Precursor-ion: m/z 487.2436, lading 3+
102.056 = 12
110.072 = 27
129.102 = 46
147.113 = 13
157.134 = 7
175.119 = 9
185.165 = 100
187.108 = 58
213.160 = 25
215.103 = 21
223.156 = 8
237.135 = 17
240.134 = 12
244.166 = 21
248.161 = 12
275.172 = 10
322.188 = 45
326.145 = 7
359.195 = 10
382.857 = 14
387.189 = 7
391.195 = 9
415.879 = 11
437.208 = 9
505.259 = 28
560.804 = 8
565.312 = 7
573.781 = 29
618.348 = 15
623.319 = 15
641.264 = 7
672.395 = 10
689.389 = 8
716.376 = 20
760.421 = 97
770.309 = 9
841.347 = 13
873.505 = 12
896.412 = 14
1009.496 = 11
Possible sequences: {"DVVHIDSEKDFR": "high"}
PTMs: none | Molecular formula: C63H98N18O22 | Theoretical neutral mass: 1458.7103 Da | Precursor error: -0.9 ppm | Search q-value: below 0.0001 | From protein: Protein disulfide-isomerase A5 (Pdia5, Q921X9) | Position in protein: 150-161 | Organism: Mus musculus | Precursor neutral mass: 1458.709 Da | Residues whose order the peaks leave open: D1-V2, S7-E8, K9-D10
Ion assignments: 102.056 imm E | 110.072 imm H | 175.119 y1 | 187.108 a2 | 215.103 b2 | 322.188 y2 | 382.857 y9 3+ | 391.195 y6 2+ | 415.879 y10 3+ | 565.312 y4 | 573.781 y9 2+ | 623.319 y10 2+ | 896.412 y7 | 1009.496 y8

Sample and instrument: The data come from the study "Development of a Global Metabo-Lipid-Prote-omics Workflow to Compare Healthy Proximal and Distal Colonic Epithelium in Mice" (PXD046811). Source species: Mus musculus. Sample details: genotype: wild type; health: healthy. Proteins were digested with trypsin. Acquired on Q Exactive HF-X with HCD.